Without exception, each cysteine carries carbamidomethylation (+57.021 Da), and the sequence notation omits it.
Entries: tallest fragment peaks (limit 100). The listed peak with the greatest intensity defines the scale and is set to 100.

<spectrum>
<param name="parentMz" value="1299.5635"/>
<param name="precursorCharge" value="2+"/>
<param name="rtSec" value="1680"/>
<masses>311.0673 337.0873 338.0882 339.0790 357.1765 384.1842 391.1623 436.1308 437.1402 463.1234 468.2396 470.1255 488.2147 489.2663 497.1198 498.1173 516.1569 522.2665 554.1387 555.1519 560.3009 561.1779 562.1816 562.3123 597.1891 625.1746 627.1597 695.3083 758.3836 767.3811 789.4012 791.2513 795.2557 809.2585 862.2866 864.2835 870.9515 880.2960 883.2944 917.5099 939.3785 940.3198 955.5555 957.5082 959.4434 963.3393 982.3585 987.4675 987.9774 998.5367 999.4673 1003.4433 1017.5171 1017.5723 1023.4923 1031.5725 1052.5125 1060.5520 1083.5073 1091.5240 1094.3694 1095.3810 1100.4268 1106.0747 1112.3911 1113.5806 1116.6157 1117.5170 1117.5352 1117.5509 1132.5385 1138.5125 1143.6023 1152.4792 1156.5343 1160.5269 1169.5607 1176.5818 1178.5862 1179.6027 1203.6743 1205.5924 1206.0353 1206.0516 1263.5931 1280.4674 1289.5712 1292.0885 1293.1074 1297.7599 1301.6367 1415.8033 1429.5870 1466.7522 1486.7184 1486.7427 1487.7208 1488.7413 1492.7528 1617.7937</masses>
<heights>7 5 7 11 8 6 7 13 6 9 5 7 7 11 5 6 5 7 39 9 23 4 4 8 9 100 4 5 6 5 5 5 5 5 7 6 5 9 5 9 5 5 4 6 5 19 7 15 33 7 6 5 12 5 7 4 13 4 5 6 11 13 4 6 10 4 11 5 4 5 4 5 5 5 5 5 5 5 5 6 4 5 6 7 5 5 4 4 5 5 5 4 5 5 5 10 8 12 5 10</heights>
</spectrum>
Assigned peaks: y4 (489.2663) | y5 +A (560.3009) | y9 (1017.5171) | y14 (1486.7427) | y15 +M (1617.7937) | y19^2 (987.4675) | b2 +[Acetyl]-M[Oxidation]M[Oxidation] (337.0873) | b3 +C (497.1198) | b4 +G (554.1387) | b5 +A (625.1746) | b7 +PS (809.2585) | b8 +A (880.2960) | b10 +TM (1112.3911) | b12 +PA (1280.4674) | b5-CH4SO (561.1779) | b7-H2O (791.2513) | b8-H2O (862.2866) | b9-H2O (963.3393) | b10-H2O (1094.3694) | int(QEV) (357.1765) | int(SATM) (391.1623) | int(M[Oxidation]CGA) (436.1308) | int(PSATM) (488.2147) | y19^2 iso1 (987.9774) | b10-H2O iso1 (1095.3810)
Best hit: [Acetyl]-M[Oxidation]M[Oxidation]CGAPSATMPATAETQEVADQVK
How sure: 0.99
PTMs: acetylation on the N-terminus, oxidation on M1 and oxidation on M2
Molecular formula: C104H172N28O41S4
Calculated mass: 2597.1118 Da
Mass error: +0.3 ppm
Cleavages seen: 12 of 23
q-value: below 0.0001
Order not shown by the fragments: M1-M2, P6-S7, P11-A12, T13-E15, T16-V19, D21-K24

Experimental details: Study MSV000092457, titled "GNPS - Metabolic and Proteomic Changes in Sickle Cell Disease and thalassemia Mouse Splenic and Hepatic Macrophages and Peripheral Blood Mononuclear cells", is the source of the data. The origin of the sample is Mus musculus. Sample conditions: material: spleen macrophages; health: beta-thalassemia; genotype: Hbbth3/+ (heterozygous beta1/beta2 globin deletion). Enzymatic digestion was performed using trypsin. The experiment used timsTOF Pro 2 as its mass spectrometer.